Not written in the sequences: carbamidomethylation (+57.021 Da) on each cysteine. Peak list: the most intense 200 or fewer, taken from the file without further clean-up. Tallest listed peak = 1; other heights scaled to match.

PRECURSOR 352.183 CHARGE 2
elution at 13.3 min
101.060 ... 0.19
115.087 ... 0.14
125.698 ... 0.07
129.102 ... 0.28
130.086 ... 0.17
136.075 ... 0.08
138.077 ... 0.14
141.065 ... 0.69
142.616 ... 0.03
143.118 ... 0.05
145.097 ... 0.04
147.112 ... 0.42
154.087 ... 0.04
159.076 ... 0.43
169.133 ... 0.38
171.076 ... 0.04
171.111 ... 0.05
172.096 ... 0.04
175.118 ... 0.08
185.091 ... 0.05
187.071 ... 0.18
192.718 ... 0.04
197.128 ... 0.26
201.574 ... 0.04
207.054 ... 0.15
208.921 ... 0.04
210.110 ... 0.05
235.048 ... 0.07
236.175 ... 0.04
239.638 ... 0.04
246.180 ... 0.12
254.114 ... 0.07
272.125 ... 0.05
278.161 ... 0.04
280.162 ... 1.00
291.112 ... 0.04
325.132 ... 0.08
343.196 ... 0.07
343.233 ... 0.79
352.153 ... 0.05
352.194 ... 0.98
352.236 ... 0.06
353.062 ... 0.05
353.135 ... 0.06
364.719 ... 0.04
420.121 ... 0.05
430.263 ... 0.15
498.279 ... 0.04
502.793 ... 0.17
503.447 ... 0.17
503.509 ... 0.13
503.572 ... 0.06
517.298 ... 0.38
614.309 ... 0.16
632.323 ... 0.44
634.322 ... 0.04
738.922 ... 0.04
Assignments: y1 +K 147.112; y2 +V 246.180; y3 +P 343.233; y4 +S 430.263; y5 +S 517.298; y6 +D 632.323; b2 +AD 187.071; y1-H2O 129.102; y1-NH3 130.086; y6-H2O 614.309; a2 159.076; int SSP-H2O 254.114; int SSP 272.125
Likeliest peptide: ADSSPVK
Confidence in the match: 0.99
Modified residues: none; Intensity explained: 38%; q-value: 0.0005; Observed mass: 702.351 Da

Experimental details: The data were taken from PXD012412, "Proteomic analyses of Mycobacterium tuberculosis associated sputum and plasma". The study's record names Mycobacterium tuberculosis and Homo sapiens. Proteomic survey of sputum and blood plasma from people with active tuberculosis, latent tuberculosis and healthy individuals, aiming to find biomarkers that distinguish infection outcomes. Sample conditions: extract: FASP tryptic digest. Digestion of the proteins employed trypsin. These are HCD spectra acquired on Q Exactive.